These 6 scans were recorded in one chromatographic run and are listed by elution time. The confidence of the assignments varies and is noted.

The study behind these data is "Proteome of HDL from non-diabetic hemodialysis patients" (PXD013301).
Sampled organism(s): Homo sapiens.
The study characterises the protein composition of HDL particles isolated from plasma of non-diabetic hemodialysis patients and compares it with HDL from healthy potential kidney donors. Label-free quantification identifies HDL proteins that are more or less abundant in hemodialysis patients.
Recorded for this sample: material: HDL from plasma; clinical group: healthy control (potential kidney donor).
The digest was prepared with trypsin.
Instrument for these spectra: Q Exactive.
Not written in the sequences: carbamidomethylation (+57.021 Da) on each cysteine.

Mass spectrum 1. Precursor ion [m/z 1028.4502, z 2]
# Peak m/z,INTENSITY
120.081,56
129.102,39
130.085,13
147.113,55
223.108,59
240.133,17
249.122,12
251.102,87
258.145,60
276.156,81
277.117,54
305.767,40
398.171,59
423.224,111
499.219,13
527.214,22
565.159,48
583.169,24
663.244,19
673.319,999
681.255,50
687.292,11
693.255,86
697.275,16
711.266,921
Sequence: YSMEKIM(ox)PEEEYSEFK
Chance of being right: 0.85
Other contenders: YSM(ox)EKIMPEEEYSEFK, probability 0.05
Same sequence; the site is what is uncertain.
Protein's organism: Homo sapiens
Order not shown by the fragments: Y1-S2, M3-E11, Y12-S13, E14-F15
Assignments under the best match: 147.113 -> y1; 423.224 -> y3; 673.319 -> y5; 251.102 -> b2; 129.102 -> y1-H2O; 130.085 -> y1-NH3; 223.108 -> a2; 240.133 -> internal-EK-H2O; 249.122 -> internal-EF-CO; 258.145 -> internal-EK; 277.117 -> internal-EF; 527.214 -> internal-YSEF; 120.081 -> immonium F

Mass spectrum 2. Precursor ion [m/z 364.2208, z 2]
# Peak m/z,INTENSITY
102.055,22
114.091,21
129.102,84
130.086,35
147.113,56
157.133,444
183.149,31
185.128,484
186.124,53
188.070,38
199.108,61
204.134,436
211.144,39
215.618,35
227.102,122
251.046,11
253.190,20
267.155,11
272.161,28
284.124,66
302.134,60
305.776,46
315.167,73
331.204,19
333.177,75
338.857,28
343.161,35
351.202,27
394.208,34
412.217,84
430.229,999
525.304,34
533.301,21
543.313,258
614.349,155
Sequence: LAIPEGK
Chance of being right: 0.95
Other contenders: none
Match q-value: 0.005
Protein's organism: Homo sapiens
Order not shown by the fragments: none
Assignments: 147.113 -> y1; 204.134 -> y2; 333.177 -> y3; 430.229 -> y4; 215.618 -> y4++; 543.313 -> y5; 272.161 -> y5++; 614.349 -> y6; 185.128 -> b2; 129.102 -> y1-H2O; 130.086 -> y1-NH3; 186.124 -> y2-H2O; 315.167 -> y3-H2O; 412.217 -> y4-H2O; 525.304 -> y5-H2O; 157.133 -> a2; 183.149 -> internal-IP-CO; 199.108 -> internal-PE-CO; 211.144 -> internal-IP; 227.102 -> internal-PE; 284.124 -> internal-PEG; 102.055 -> immonium E

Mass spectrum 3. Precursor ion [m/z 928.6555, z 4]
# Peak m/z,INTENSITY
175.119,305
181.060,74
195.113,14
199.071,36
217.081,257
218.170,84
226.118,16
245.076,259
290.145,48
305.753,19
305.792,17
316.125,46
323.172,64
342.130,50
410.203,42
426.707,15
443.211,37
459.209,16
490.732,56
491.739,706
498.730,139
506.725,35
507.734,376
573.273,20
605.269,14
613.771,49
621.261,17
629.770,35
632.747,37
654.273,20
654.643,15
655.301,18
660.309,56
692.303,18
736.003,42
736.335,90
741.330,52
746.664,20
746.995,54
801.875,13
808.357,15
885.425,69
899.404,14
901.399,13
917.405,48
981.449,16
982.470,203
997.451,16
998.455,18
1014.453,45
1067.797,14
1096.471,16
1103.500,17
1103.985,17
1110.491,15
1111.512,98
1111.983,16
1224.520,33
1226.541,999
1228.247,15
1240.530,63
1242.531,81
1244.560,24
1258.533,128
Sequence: SESTSGATQFMPDPKLM(ox)DHGQSHPEDIDMYSTR
Chance of being right: 0.45
Other contenders: SESTSGATQFM(ox)PDPKLMDHGQSHPEDIDMYSTR, probability 0.10
Same sequence; the site is what is uncertain.
Assignments under the best match: 175.119 -> y1; 885.425 -> y7; 443.211 -> y7++; 1226.541 -> y10; 613.771 -> y10++; 1244.560 -> y21++; 217.081 -> b2; 1224.520 -> b12; 605.269 -> y10-NH3++; 199.071 -> b2-H2O; 342.130 -> internal-PED

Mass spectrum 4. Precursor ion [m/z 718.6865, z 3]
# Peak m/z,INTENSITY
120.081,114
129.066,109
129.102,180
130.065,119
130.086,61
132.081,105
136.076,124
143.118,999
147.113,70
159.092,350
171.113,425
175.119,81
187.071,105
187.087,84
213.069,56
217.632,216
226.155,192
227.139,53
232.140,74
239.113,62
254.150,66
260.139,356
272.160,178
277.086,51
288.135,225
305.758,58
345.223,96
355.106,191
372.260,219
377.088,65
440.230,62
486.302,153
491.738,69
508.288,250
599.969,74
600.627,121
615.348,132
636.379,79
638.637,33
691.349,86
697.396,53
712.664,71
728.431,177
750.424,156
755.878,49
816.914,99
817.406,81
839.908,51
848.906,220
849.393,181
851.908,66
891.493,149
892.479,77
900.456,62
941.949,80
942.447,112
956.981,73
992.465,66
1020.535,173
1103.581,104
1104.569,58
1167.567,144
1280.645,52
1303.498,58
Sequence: GITWGEETLM(ox)EYLENPKK
Chance of being right: 0.99
Other contenders: none
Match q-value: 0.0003
Protein's organism: Bos taurus
Order not shown by the fragments: G1-I2, G5-E6, P16-K17
Assignments: 147.113 -> y1; 372.260 -> y3; 486.302 -> y4; 615.348 -> y5; 728.431 -> y6; 891.493 -> y7; 1020.535 -> y8; 1167.567 -> y9; 1280.645 -> y10; 691.349 -> y11++; 755.878 -> y12++; 848.906 -> y14++; 941.949 -> y15++; 992.465 -> y16++; 171.113 -> b2; 272.160 -> b3; 129.102 -> y1-H2O; 130.086 -> y1-NH3; 816.914 -> y14-CH4SO++; 839.908 -> y14-H2O++; 254.150 -> b3-H2O; 440.230 -> b4-H2O; 143.118 -> a2; 187.071 -> internal-GE; 226.155 -> internal-PK; 260.139 -> internal-TW-CO; 277.086 -> internal-M(ox)E; 288.135 -> internal-TW; 136.076 -> immonium Y; 159.092 -> immonium W; 942.447 -> y15++ isotope

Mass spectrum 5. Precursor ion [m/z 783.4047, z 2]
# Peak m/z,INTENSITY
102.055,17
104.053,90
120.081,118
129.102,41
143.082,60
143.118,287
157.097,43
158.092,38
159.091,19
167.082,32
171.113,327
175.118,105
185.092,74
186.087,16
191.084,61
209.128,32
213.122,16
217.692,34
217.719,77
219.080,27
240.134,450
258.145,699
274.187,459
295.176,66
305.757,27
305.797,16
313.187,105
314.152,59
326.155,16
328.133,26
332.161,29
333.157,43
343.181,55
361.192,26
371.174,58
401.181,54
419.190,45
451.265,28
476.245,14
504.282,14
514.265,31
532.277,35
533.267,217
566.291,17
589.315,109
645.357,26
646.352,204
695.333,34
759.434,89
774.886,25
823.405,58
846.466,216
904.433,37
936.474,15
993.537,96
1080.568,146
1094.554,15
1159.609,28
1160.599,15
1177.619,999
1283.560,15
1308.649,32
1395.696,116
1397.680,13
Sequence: AVSMPSFSILGSDVR
Chance of being right: 0.99
Other contenders: none
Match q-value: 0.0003
Protein's organism: Homo sapiens
Order not shown by the fragments: A1-V2, S12-D13
Assignments: 175.118 -> y1; 274.187 -> y2; 476.245 -> y4; 533.267 -> y5; 646.352 -> y6; 759.434 -> y7; 846.466 -> y8; 993.537 -> y9; 1080.568 -> y10; 1177.619 -> y11; 589.315 -> y11++; 1308.649 -> y12; 1395.696 -> y13; 171.113 -> b2; 258.145 -> b3; 158.092 -> y1-NH3; 532.277 -> y10-NH3++; 1159.609 -> y11-H2O; 1160.599 -> y11-NH3; 240.134 -> b3-H2O; 371.174 -> b4-H2O; 143.118 -> a2; 774.886 -> p-NH3++; 157.097 -> internal-PS-CO; 167.082 -> internal-PS-H2O; 185.092 -> internal-PS; 191.084 -> internal-SM-CO; 219.080 -> internal-SM; 314.152 -> internal-PSF-H2O; 332.161 -> internal-PSF; 419.190 -> internal-PSFS; 645.357 -> internal-PSFSIL; 104.053 -> immonium M; 120.081 -> immonium F

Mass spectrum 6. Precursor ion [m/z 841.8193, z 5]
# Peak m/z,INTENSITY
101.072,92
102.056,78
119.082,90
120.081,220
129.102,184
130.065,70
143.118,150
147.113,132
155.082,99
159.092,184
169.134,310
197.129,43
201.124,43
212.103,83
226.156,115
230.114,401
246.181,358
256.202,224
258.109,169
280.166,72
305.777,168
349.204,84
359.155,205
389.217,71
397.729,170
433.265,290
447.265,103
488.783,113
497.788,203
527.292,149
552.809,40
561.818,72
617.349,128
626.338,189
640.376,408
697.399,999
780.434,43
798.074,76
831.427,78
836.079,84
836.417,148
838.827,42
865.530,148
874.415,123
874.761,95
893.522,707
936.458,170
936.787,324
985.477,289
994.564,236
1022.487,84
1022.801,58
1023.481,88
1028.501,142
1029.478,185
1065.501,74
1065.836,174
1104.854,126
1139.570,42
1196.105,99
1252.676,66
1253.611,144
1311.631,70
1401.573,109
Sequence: none found